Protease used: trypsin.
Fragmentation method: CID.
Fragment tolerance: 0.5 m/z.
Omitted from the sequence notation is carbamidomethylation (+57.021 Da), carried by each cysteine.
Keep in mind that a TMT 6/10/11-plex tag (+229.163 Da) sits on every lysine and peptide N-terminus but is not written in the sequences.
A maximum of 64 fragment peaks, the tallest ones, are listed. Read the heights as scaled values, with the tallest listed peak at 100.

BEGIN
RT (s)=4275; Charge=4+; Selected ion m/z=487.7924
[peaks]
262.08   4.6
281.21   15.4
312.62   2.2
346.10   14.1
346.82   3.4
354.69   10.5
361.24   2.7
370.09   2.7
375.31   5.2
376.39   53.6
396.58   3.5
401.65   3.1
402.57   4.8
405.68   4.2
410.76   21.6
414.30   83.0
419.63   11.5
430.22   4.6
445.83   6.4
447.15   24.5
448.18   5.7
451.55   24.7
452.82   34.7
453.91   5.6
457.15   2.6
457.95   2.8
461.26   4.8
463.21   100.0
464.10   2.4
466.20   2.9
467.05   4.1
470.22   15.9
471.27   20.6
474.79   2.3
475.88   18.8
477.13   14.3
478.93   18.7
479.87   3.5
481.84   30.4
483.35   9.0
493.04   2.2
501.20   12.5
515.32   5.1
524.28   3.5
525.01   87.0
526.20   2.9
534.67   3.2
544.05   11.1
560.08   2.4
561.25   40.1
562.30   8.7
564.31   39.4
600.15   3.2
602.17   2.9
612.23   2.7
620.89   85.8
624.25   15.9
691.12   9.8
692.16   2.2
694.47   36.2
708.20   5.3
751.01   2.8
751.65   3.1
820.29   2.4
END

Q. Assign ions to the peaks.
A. 376.39: y_1, 447.15: y_2, 561.25: y_3, 281.21: y_3++, 708.20: y_4, 354.69: y_4++, 451.55: b_4++, 564.31: b_6++, 620.89: b_7++, 694.47: b_8++, 483.35: precursor-H2O++++, 448.18: y_2 iso1, 562.30: y_3 iso1

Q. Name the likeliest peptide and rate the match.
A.
1. AEDKPQLFNAK, probability 99%

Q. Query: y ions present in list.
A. y1, y2, y3 and y4.